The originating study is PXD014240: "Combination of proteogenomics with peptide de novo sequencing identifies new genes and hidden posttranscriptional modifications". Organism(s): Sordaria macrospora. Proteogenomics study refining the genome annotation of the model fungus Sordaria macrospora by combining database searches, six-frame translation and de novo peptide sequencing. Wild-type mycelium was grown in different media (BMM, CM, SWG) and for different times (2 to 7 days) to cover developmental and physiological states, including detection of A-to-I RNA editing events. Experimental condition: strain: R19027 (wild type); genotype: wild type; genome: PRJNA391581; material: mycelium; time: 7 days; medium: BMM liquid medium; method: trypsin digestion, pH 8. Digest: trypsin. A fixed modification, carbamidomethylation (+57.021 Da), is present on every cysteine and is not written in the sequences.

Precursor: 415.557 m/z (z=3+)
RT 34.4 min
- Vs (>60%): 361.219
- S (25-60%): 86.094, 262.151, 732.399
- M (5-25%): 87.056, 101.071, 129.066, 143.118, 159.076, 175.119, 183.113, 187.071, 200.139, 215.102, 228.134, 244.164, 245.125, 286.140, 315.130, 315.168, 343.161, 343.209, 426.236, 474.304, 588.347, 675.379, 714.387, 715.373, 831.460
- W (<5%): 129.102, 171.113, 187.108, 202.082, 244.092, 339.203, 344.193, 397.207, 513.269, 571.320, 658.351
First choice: GAVDAVGSNIVSR [very high, 99%]
Monoisotopic mass: 1243.6521 Da
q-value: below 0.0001
Measured neutral mass: 1243.649 Da
Assigned peaks: 87.056 (imm. N), 101.071 (a2), 129.066 (b2), 143.118 (internal AV-CO), 159.076 (internal DA-CO), 171.113 (internal AV), 175.119 (y1), 187.071 (internal DA), 187.108 (internal VS), 200.139 (a3), 202.082 (internal SN), 215.102 (internal VD), 228.134 (b3), 245.125 (y2-NH3), 262.151 (y2), 286.140 (internal AVD), 315.168 (a4), 343.161 (b4), 343.209 (y3-H2O), 344.193 (y3-NH3), 361.219 (y3), 474.304 (y4), 513.269 (b6), 571.320 (y5-NH3), 588.347 (y5), 658.351 (y6-NH3), 675.379 (y6), 714.387 (y7-H2O), 715.373 (y7-NH3), 732.399 (y7), 831.460 (y8)